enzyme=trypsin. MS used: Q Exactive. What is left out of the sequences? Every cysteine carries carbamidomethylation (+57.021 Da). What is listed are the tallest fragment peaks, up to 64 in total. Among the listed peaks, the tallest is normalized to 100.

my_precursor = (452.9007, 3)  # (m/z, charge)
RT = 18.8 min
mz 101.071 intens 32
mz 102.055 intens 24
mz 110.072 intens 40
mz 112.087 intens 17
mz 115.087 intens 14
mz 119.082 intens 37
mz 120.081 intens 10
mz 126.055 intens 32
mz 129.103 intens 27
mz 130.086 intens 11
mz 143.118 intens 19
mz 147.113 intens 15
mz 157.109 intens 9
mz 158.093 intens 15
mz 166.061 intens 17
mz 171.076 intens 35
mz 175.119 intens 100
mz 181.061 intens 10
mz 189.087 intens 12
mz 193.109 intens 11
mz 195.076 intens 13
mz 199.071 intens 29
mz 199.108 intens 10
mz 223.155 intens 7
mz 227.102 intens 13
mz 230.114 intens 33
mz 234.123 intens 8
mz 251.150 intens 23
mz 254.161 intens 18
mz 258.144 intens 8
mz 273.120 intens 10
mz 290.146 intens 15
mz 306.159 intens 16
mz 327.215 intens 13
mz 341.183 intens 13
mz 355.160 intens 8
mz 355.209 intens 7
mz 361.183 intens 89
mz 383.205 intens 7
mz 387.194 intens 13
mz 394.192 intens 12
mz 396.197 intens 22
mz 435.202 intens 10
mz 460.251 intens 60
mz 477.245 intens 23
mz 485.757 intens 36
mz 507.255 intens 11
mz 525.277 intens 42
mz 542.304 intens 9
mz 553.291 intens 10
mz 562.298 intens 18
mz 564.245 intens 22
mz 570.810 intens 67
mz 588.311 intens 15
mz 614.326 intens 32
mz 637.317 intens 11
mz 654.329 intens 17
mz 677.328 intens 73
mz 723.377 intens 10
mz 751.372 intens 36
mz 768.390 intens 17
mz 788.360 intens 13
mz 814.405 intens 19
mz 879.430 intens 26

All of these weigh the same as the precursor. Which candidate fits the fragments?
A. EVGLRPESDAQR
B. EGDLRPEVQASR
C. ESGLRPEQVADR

C, peptide ESGLRPEQVADR.

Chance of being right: 99%
Matched peaks:
101.071	Imm-Q
102.055	a1+
112.087	Imm-R-NH3
157.109	y1-H2O+
158.093	y1-NH3+
175.119	y1+
189.087	a2+
199.071	b2-H2O+
199.108	internal PE-CO
227.102	internal PE
254.161	internal RP
258.144	internal SGL
273.120	y2-NH3+
290.146	y2+
327.215	internal GLR
355.160	internal PEQ
361.183	y3+
383.205	internal RPE
460.251	y4+
477.245	y8-NH3++
485.757	y8++
525.277	b5-H2O+
542.304	y9++
562.298	y10-NH3++
570.810	y10++
588.311	y5+
614.326	y11++
751.372	b7-H2O+
814.405	y7+
879.430	b8-H2O+